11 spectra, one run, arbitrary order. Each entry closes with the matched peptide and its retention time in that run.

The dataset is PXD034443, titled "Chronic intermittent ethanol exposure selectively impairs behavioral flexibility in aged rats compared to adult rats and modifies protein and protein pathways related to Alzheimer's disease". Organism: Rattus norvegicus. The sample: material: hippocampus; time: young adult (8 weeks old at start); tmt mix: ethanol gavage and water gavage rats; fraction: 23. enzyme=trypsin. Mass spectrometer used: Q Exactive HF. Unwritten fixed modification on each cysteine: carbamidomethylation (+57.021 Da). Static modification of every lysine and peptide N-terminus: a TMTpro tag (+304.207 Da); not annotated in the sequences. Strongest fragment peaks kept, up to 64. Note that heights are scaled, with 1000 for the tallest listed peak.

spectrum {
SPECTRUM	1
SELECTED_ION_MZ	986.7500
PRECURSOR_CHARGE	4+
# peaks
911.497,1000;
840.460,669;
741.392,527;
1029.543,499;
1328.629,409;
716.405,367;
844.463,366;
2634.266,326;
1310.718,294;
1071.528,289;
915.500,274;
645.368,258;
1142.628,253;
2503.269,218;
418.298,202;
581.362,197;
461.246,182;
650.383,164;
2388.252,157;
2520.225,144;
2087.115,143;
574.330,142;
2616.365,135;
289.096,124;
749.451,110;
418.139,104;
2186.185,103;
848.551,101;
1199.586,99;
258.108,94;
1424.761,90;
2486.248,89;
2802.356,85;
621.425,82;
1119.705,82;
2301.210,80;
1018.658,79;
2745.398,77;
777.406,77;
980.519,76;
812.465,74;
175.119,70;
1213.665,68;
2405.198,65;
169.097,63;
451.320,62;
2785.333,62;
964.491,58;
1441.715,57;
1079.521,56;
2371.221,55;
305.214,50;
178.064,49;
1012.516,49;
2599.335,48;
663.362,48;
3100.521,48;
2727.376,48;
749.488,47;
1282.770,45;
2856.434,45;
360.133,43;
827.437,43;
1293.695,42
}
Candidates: {"IYCVACQELDSDVDKDNPALNAQAALSQAR": "99%"}
Peaks accounted for:
b(5)	911.497
b(4)	840.460
b(3)	741.392
y(10)	1029.543
b(8)	1328.629
y(7)	716.405
y(8)	844.463
b(17)	2634.266
y(13)	1310.718
b(6)	1071.528
y(9)	915.500
y(6)	645.368
y(11)	1142.628
y(21)	2503.269
b(1)	418.298
b(2)	581.362
y(4)	461.246
y(20)	2388.252
b(16)	2520.225
y(17)	2087.115
y(5)	574.330
y(22)	2616.365
internal CQ	289.096
internal CQE	418.139
y(18)	2186.185
b(7)	1199.586
internal QE	258.108
y(14)	1424.761
y(21)-NH3	2486.248
b(19)	2802.356
y(19)	2301.210
y(23)	2745.398
internal DKDN	777.406
a(4)	812.465
y(1)	175.119
y(12)	1213.665
b(15)	2405.198
internal PA	169.097
b(19)-NH3	2785.333
b(9)	1441.715
y(20)-NH3	2371.221
tag ion	305.214
y(10)-NH3	1012.516
y(22)-NH3	2599.335
internal DKD	663.362
b(22)	3100.521
y(23)-H2O	2727.376
y(24)-NH3	2856.434
internal ACQ	360.133
y(8)-NH3	827.437
y(13)-NH3	1293.695
RT: 82.0 min

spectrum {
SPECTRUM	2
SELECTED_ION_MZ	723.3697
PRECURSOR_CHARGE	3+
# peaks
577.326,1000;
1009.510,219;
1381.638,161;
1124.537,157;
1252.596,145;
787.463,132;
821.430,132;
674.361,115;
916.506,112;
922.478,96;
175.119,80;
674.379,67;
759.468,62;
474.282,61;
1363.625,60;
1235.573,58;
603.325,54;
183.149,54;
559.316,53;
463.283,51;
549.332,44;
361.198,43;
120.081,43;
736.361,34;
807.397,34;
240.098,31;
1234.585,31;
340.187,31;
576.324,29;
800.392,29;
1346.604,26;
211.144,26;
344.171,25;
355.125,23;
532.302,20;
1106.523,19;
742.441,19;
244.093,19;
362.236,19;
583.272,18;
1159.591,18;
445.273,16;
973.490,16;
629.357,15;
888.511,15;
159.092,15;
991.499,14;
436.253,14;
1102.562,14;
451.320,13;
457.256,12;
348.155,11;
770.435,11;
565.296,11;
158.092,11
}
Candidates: {"GTNPLEQDSTFAELWR": "99%"}
Peaks accounted for:
b(3)	577.326
y(8)	1009.510
y(11)	1381.638
y(9)	1124.537
y(10)	1252.596
b(5)	787.463
y(6)	821.430
y(5)	674.361
b(6)	916.506
y(7)	922.478
y(1)	175.119
b(4)	674.379
a(5)	759.468
y(3)	474.282
y(11)-H2O	1363.625
y(10)-NH3	1235.573
y(4)	603.325
internal PL-CO	183.149
b(3)-H2O	559.316
b(2)	463.283
a(3)	549.332
y(2)	361.198
immonium F	120.081
y(10)-H2O	1234.585
internal PLE	340.187
internal PL	211.144
y(2)-NH3	344.171
y(9)-H2O	1106.523
internal QD	244.093
b(1)	362.236
internal PLEQD	583.272
b(8)	1159.591
b(2)-H2O	445.273
a(6)	888.511
immonium W	159.092
y(8)-H2O	991.499
y(3)-NH3	457.256
internal FAE	348.155
b(5)-NH3	770.435
y(1)-NH3	158.092
RT: 88.7 min

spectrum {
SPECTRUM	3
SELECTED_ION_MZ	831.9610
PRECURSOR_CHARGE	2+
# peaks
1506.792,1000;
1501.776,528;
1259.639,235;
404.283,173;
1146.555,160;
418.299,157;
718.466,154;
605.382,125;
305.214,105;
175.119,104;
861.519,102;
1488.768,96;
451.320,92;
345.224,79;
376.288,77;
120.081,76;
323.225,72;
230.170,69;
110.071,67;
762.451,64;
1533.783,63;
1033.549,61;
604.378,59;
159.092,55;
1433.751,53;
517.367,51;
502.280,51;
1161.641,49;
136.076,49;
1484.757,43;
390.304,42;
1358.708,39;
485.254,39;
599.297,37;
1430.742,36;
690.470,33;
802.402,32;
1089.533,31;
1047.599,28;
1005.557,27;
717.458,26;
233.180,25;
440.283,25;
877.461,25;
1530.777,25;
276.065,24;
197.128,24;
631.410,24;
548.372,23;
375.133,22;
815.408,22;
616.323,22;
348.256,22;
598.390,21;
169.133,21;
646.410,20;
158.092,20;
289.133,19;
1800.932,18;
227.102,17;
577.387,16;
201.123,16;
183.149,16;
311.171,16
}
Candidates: {"VIGGMVWNPVMR": "99%"}
Peaks accounted for:
y(11)	1259.639
b(1)	404.283
y(10)	1146.555
tag ion	305.214
y(1)	175.119
b(6)	861.519
a(1)	376.288
b(5)	762.451
immonium W	159.092
b(2)	517.367
y(4)	502.280
b(8)	1161.641
y(4)-NH3	485.254
y(5)-NH3	599.297
y(6)	802.402
y(9)	1089.533
b(7)	1047.599
b(4)	631.410
y(5)	616.323
y(1)-NH3	158.092
y(2)-NH3	289.133
internal NPV	311.171
RT: 86.1 min

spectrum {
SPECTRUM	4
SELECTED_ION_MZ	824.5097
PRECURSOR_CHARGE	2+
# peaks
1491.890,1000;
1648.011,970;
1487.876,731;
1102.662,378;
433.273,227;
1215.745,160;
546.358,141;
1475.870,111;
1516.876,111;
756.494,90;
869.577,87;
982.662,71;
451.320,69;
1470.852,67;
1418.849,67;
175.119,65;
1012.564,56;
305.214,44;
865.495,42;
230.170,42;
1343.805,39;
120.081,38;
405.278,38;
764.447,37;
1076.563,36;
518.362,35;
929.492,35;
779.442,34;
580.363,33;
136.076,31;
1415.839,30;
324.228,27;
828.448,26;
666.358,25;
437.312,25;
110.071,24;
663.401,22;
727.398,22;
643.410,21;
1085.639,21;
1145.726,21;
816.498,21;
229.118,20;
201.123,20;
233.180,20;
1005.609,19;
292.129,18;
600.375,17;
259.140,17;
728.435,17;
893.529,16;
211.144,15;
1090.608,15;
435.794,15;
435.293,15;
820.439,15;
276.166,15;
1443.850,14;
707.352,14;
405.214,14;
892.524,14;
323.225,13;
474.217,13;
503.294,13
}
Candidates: {"QLPLLLYQVTR": "99%"}
Peaks accounted for:
parent	1648.011
y(9)	1102.662
b(1)	433.273
y(10)	1215.745
b(2)	546.358
b(4)	756.494
b(5)	869.577
b(6)	982.662
y(1)	175.119
tag ion	305.214
a(1)	405.278
a(2)	518.362
y(6)	779.442
immonium Y	136.076
internal LPL	324.228
y(5)	666.358
internal LPLL	437.312
b(3)	643.410
y(9)-NH3	1085.639
b(7)	1145.726
y(8)	1005.609
internal PLLLY	600.375
y(2)-NH3	259.140
internal PLLLYQ	728.435
y(2)	276.166
internal LYQ	405.214
y(7)	892.524
y(4)	503.294
RT: 90.9 min

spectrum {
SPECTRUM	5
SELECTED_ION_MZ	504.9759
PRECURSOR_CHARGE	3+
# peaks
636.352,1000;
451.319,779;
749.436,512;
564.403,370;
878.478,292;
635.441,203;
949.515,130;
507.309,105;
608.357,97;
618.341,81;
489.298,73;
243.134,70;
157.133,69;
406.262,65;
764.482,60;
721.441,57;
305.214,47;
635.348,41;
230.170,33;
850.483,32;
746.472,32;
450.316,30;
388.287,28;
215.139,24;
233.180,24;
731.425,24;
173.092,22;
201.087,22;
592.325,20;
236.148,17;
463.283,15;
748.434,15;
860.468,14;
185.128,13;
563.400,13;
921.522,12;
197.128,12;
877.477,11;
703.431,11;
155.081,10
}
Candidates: {"TTELEALK": "99%"}
Peaks accounted for:
b(3)	636.352
y(1)	451.319
b(4)	749.436
y(2)	564.403
b(5)	878.478
y(3)	635.441
b(6)	949.515
b(2)	507.309
a(3)	608.357
b(3)-H2O	618.341
b(2)-H2O	489.298
internal EL	243.134
internal AL-CO	157.133
b(1)	406.262
y(4)	764.482
a(4)	721.441
tag ion	305.214
a(5)	850.483
y(4)-H2O	746.472
internal EL-CO	215.139
b(4)-H2O	731.425
internal EA-CO	173.092
internal EA	201.087
b(5)-H2O	860.468
internal AL	185.128
a(6)	921.522
RT: 60.7 min

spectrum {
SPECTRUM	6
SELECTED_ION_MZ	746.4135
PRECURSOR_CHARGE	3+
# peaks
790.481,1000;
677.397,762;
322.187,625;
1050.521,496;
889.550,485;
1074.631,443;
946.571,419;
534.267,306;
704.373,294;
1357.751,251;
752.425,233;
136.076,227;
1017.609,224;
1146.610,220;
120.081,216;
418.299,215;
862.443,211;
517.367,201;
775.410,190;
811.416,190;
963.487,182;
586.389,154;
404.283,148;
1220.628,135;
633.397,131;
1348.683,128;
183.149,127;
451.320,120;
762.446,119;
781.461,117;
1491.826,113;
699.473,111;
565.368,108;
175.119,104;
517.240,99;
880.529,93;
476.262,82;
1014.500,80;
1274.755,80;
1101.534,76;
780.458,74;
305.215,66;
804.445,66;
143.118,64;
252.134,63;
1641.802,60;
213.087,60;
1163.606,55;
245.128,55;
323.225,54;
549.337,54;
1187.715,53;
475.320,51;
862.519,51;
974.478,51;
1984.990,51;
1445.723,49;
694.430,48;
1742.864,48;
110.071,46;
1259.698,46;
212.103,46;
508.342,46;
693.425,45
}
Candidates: {"VICLVGAGISTSAGIPDFR": "99%"}
Peaks accounted for:
b(4)	790.481
b(3)	677.397
y(2)	322.187
y(10)	1050.521
b(5)	889.550
b(8)	1074.631
b(6)	946.571
y(4)	534.267
y(6)	704.373
b(7)	1017.609
immonium F	120.081
y(8)	862.443
b(2)	517.367
y(7)	775.410
y(9)	963.487
b(1)	404.283
y(12)	1220.628
y(14)	1348.683
y(1)	175.119
y(4)-NH3	517.240
b(10)	1274.755
tag ion	305.215
internal PD	213.087
y(11)	1163.606
b(9)	1187.715
RT: 95.6 min

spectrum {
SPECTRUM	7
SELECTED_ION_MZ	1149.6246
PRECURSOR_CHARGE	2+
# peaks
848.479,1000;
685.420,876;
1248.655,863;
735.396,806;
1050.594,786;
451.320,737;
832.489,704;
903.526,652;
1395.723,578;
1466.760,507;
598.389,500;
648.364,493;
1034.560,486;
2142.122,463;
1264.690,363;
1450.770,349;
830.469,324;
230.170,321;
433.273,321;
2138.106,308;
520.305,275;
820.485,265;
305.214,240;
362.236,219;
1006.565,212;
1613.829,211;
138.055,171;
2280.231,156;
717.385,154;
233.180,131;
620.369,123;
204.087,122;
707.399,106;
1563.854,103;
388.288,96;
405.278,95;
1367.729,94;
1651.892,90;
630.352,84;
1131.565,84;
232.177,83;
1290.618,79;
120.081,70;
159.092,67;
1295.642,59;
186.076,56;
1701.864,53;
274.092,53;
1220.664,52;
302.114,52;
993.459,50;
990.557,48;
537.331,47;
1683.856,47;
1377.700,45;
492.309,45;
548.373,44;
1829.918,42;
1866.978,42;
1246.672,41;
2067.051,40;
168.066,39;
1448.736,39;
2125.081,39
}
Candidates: {"GASQSLWDVFAFSFK": "99%"}
Peaks accounted for:
b(6)	848.479
y(3)	685.420
b(9)	1248.655
b(5)	735.396
y(6)	1050.594
y(1)	451.320
y(4)	832.489
y(5)	903.526
b(10)	1395.723
b(11)	1466.760
y(2)	598.389
b(4)	648.364
b(7)	1034.560
y(8)	1264.690
y(9)	1450.770
b(6)-H2O	830.469
b(2)	433.273
b(3)	520.305
a(6)	820.485
tag ion	305.214
b(1)	362.236
a(7)	1006.565
b(12)	1613.829
b(5)-H2O	717.385
a(4)	620.369
a(5)	707.399
y(10)	1563.854
a(2)	405.278
a(10)	1367.729
b(4)-H2O	630.352
immonium F	120.081
immonium W	159.092
a(9)	1220.664
internal WD	302.114
b(10)-H2O	1377.700
a(3)	492.309
b(14)-H2O	1829.918
y(8)-H2O	1246.672
RT: 103.6 min

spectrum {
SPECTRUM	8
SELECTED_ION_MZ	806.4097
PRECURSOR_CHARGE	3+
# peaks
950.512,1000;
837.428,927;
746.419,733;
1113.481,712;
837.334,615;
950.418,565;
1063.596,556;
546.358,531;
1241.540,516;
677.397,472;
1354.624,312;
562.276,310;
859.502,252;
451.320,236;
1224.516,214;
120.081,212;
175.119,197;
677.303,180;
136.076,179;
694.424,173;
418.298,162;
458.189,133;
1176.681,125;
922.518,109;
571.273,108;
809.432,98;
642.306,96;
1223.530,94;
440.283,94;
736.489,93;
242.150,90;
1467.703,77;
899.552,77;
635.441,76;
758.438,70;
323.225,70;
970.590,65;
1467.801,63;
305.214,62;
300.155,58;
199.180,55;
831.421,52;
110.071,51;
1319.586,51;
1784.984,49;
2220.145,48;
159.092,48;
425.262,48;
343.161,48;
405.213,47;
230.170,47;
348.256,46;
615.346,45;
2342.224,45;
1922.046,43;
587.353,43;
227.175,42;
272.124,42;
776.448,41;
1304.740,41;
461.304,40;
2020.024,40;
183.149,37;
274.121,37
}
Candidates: {"LQMCLLLQYLCDCQVR": "99%"}
Peaks accounted for:
b(5)	950.512
b(4)	837.428
y(8)	1113.481
y(6)	837.334
y(7)	950.418
b(6)	1063.596
b(2)	546.358
y(9)	1241.540
b(3)	677.397
y(10)	1354.624
y(4)	562.276
y(9)-NH3	1224.516
y(1)	175.119
y(5)	677.303
immonium Y	136.076
b(1)	418.298
b(7)	1176.681
a(5)	922.518
a(4)	809.432
y(9)-H2O	1223.530
internal LQ	242.150
y(11)	1467.703
b(9)	1467.801
tag ion	305.214
internal LL-CO	199.180
internal LQY	405.213
internal LL	227.175
b(8)	1304.740
internal CL	274.121
RT: 101.9 min

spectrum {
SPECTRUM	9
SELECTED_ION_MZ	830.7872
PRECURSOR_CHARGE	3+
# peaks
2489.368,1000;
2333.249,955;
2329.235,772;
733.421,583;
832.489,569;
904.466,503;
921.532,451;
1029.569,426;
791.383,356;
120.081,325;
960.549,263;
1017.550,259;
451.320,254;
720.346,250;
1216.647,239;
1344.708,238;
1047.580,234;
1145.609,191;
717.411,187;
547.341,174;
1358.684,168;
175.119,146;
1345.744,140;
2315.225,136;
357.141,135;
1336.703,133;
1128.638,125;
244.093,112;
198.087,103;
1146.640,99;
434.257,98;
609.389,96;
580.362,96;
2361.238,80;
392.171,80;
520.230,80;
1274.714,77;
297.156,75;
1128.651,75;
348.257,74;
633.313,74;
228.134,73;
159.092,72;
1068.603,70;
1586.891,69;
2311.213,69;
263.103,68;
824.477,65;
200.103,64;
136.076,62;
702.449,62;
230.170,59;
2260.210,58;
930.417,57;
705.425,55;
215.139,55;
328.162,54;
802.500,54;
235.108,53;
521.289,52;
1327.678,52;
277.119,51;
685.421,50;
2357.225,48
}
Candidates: {"ELWVQSVQAQILASLQGCR": "99%"}
Peaks accounted for:
b(3)	733.421
b(4)	832.489
y(8)	904.466
b(6)-H2O	1029.569
y(7)	791.383
b(5)	960.549
y(9)	1017.550
y(6)	720.346
y(11)	1216.647
y(12)	1344.708
b(6)	1047.580
y(10)	1145.609
b(2)	547.341
y(1)	175.119
b(9)	1345.744
b(7)-H2O	1128.638
b(7)	1146.640
b(1)	434.257
y(3)	392.171
y(4)	520.230
b(8)	1274.714
y(5)	633.313
internal VQ	228.134
immonium W	159.092
b(11)	1586.891
internal QA	200.103
a(3)	705.425
internal QAQ	328.162
y(12)-NH3	1327.678
RT: 102.6 min

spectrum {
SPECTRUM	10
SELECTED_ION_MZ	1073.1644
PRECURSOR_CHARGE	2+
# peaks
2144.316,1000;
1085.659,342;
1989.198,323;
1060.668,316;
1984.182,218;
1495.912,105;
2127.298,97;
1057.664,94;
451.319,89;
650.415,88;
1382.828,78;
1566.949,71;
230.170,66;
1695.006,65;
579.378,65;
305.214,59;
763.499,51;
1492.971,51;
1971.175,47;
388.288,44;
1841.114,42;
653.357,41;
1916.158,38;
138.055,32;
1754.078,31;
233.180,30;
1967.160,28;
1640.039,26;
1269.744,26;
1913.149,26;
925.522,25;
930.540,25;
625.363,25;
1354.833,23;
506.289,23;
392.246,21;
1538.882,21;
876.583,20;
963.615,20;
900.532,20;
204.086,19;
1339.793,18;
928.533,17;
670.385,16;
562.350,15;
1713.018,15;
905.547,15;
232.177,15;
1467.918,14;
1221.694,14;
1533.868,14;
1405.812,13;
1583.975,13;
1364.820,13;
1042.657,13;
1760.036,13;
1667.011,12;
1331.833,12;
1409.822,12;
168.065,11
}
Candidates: {"SNFKPSLLAQK": "99%"}
Peaks accounted for:
b(4)	1085.659
y(7)	1060.668
b(8)	1495.912
a(4)	1057.664
y(1)	451.319
y(3)	650.415
b(7)	1382.828
b(9)	1566.949
b(10)	1695.006
y(2)	579.378
tag ion	305.214
y(4)	763.499
y(8)	1492.971
b(3)	653.357
y(10)	1754.078
y(9)	1640.039
b(6)	1269.744
a(3)	625.363
a(7)	1354.833
b(2)	506.289
b(1)	392.246
y(5)	876.583
y(6)	963.615
y(2)-NH3	562.350
a(8)	1467.918
b(7)-H2O	1364.820
y(7)-H2O	1042.657
a(10)	1667.011
RT: 59.9 min

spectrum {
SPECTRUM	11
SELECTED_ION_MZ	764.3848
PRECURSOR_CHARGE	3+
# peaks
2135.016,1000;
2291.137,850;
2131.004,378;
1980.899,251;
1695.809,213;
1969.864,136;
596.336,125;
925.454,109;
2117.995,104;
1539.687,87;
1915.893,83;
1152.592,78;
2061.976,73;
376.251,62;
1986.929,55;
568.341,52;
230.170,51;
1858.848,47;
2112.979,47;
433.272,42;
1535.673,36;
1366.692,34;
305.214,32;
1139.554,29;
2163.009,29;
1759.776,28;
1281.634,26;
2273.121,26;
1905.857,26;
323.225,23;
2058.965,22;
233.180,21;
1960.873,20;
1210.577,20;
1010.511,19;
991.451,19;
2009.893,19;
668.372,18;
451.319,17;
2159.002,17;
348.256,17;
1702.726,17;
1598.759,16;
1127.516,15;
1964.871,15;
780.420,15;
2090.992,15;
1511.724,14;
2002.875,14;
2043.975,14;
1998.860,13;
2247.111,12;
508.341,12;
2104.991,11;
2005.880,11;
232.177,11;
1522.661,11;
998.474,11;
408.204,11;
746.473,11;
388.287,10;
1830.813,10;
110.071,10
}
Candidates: {"AGYPSTEEARPCCGK": "99%"}
Peaks accounted for:
parent	2291.137
y(12)	1695.809
b(3)	596.336
y(5)	925.454
y(14)	1915.893
y(7)	1152.592
b(1)	376.251
a(3)	568.341
b(2)	433.272
b(10)	1366.692
tag ion	305.214
b(8)	1139.554
y(8)	1281.634
b(7)	1010.511
y(3)	668.372
y(1)	451.319
a(1)	348.256
y(11)	1598.759
b(5)	780.420
y(10)	1511.724
y(2)	508.341
RT: 33.2 min